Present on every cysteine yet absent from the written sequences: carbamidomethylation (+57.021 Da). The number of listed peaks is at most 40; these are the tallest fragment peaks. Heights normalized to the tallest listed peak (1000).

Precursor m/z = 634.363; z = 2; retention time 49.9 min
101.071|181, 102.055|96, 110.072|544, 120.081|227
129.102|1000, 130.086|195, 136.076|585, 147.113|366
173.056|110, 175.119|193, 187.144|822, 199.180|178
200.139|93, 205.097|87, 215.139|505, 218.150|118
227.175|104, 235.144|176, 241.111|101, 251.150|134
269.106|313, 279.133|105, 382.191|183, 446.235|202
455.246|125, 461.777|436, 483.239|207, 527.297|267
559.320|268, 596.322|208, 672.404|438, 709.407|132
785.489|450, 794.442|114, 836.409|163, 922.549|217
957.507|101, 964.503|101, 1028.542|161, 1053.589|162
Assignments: y(1) +K = 147.113, y(2) +A = 218.150, y(4) +NN = 446.235, y(5) +I = 559.320, y(6) +I = 672.404, y(7) +L = 785.489, y(8) +H = 922.549, y(8)++ = 461.777, y(9) +M = 1053.589, y(9)++ = 527.297, b(2) +TI = 215.139, b(4) +MH = 483.239, b(5) +L = 596.322, b(6) +I = 709.407, y(1)-H2O = 129.102, y(1)-NH3 = 130.086, y(2)-H2O = 200.139, a(2) = 187.144, a(4) = 455.246, int LI-CO = 199.180, int LI = 227.175, int MH-CO = 241.111, int HL = 251.150, int MH = 269.106, int IMH = 382.191, immonium H = 110.072
Rank 1: TIMHLIINNAK
ID confidence: 99%
Close rivals: n/a
Modified residues: none; Formula: C56H98N16O15S; Monoisotopic mass: 1266.7118 Da; Bond coverage: 8 of 10; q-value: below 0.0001; Neutral mass: 1266.711 Da

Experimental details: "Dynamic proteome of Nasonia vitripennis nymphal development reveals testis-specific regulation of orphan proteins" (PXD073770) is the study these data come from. Source organism: Nasonia vitripennis. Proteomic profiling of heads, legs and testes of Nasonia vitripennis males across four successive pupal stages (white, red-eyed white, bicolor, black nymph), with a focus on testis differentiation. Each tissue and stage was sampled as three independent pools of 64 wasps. The proteins underwent trypsin digestion. Tandem mass spectra were obtained on Q Exactive HF.